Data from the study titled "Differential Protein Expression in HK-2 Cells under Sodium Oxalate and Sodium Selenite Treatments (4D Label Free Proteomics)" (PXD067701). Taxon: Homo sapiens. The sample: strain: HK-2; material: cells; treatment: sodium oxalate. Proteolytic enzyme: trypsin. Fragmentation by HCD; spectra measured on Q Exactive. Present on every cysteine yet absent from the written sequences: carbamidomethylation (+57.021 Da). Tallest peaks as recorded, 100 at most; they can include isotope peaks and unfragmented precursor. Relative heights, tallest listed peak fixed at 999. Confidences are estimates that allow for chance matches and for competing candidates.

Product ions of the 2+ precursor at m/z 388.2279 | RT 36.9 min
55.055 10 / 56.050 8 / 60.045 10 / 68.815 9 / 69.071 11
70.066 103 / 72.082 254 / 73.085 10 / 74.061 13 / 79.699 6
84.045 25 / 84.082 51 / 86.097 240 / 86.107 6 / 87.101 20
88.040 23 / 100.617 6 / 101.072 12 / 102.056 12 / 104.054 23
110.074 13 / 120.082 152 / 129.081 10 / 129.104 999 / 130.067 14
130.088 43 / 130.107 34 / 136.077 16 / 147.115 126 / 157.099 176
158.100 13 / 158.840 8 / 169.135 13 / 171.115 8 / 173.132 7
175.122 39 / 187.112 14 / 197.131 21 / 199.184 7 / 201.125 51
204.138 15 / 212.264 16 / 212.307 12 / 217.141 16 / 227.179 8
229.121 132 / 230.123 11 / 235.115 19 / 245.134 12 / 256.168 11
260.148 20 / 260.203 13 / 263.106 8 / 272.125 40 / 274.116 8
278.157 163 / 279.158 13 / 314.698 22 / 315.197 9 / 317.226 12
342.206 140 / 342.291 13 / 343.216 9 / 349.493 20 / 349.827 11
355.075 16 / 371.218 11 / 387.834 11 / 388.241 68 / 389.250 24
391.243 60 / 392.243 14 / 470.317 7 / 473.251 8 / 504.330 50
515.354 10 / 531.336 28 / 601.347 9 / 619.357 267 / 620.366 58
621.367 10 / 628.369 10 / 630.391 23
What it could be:
- GVDLIMK (80%)
- GVDLLMK (20%)
The I/L forms fit the peaks equally well.
Measured neutral mass: 774.441 Da
Assignments for the leading candidate: 129.104 is a2+, 619.357 is y5+, 72.082 is imm. V, 86.097 is imm. L/I, 157.099 is b2+, 278.157 is y2+, 342.206 is int DLI, 229.121 is int DL, 147.115 is y1+, 391.243 is y3+, 201.125 is int DL-CO, 84.082 is imm. K-NH3, 504.330 is y4+, 130.088 is y1-NH3+, 272.125 is b3+, 130.107 is a2+ isotope, 88.040 is imm. D, 104.054 is imm. M, 260.148 is y2-H2O+, 87.101 is imm. L/I isotope, 217.141 is int IM-CO, 392.243 is y3+ isotope, 279.158 is y2+ isotope, 245.134 is int IM, 230.123 is int DL isotope, 73.085 is imm. V isotope, 601.347 is y5-H2O+, 227.179 is int LI, 473.251 is int DLIM, 199.184 is int LI-CO